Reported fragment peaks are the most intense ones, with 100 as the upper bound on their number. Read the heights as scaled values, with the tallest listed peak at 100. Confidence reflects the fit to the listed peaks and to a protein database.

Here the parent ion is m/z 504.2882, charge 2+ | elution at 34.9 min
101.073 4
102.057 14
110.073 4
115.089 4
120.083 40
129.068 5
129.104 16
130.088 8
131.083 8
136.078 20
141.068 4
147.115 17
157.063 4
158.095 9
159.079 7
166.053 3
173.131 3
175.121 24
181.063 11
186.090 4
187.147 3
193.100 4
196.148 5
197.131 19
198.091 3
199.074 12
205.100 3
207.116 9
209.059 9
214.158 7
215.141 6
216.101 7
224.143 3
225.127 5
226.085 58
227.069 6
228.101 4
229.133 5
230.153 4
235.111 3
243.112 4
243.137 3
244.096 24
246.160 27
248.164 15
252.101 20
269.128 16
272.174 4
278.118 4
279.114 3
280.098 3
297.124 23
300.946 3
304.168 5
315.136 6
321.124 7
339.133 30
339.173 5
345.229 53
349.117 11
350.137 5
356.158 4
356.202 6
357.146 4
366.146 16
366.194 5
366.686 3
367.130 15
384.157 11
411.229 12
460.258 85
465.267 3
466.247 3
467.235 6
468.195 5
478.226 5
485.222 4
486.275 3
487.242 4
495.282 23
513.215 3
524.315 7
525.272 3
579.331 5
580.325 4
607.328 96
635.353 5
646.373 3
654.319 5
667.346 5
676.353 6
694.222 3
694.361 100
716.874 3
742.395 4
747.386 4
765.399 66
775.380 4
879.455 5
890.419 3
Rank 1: QLNQLYTK
Probability: 90%
Modified residues: none
Chemical formula: C45H74N12O14
Calculated mass: 1006.5447 Da
Mass error: +17.0 ppm
Matched intensity: 14%
Backbone bonds with an ion: 4 of 7
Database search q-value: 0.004
Protein: Metallophosphoesterase (RAK27_00075, A0AAW9JTN0)
Position in protein: 90-97
Taxon: Carnobacterium maltaromaticum
Precursor neutral mass: 1006.562 Da
Order taken from the database: Q1-Q4
Interpreted peaks:
* 101.073 = a1
* 129.104 = y1-H2O
* 130.088 = y1-NH3
* 136.078 = imm(Y)
* 147.115 = y1
* 214.158 = a2
* 224.143 = b2-H2O
* 225.127 = b2-NH3
* 230.153 = y2-H2O
* 248.164 = y2
* 339.173 = b3-NH3
* 411.229 = y3
* 466.247 = b4-H2O
* 495.282 = precursor-H2O++
* 524.315 = y4
* 579.331 = b5-H2O
* 635.353 = y5-NH3
* 742.395 = b6-H2O

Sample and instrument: Digested with trypsin. Acquired on Q Exactive HF-X with HCD.